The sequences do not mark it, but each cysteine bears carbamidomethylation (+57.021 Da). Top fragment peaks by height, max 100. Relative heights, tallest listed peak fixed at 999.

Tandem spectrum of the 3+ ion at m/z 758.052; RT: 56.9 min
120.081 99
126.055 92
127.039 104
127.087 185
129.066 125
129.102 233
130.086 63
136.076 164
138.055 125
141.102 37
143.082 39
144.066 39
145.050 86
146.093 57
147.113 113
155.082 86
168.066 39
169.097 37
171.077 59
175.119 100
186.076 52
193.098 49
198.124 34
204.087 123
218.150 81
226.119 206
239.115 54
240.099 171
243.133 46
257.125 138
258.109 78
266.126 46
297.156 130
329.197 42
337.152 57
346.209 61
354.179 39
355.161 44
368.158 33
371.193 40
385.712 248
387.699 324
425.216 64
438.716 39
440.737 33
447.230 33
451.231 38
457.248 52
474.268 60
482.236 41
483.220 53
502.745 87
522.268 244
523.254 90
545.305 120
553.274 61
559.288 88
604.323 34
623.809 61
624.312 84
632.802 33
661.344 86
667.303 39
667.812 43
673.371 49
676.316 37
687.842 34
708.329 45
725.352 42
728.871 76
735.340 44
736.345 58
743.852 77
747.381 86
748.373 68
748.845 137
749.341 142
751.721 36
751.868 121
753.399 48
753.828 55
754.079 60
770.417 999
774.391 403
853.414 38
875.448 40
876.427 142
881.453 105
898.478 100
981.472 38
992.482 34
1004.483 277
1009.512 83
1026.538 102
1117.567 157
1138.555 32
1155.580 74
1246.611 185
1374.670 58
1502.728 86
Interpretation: APQPQ[Deamidated]PQQQLEQQPQAQQAK, 65%; APQPQPQQ[Deamidated]QLEQQPQAQQAK, 20%; APQPQPQ[Deamidated]QQLEQQPQAQQAK, 5%
The site of the modification is ambiguous.
Peak annotations for the first candidate: 129.102 -> y1-18, 130.086 -> y1-17, 141.102 -> a2, 147.113 -> y1, 169.097 -> b2, 218.150 -> y2, 297.156 -> b3, 346.209 -> y3, 354.179 -> internal PQQ, 355.161 -> internal QPQ[Deamidated], 371.193 -> internal QLE, 385.712 -> y7^2, 425.216 -> internal QPQA, 474.268 -> y4, 482.236 -> internal PQQQ, 483.220 -> internal Q[Deamidated]PQQ, 523.254 -> b5, 545.305 -> y5, 553.274 -> internal PQAQQ, 624.312 -> internal PQAQQA, 673.371 -> y6, 708.329 -> internal PQ[Deamidated]PQQQ, 753.399 -> y7-17, 770.417 -> y7, 875.448 -> y15^2, 876.427 -> b8, 881.453 -> y8-17, 898.478 -> y8, 1004.483 -> b9, 1009.512 -> y9-17, 1026.538 -> y9, 1117.567 -> b10, 1138.555 -> y10-17, 1155.580 -> y10, 1246.611 -> b11, 1374.670 -> b12, 1502.728 -> b13

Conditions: The material is from Bombyx mori. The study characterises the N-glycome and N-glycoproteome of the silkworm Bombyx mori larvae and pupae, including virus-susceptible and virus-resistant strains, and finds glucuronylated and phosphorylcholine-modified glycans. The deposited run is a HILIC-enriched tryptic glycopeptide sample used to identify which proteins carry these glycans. Recorded for this sample: extract: HILIC glycopeptide enrichment, trypsin in-solution digest. The proteins were cleaved with trypsin. The fragmentation method was HCD, and the measurements were made on Q Exactive HF.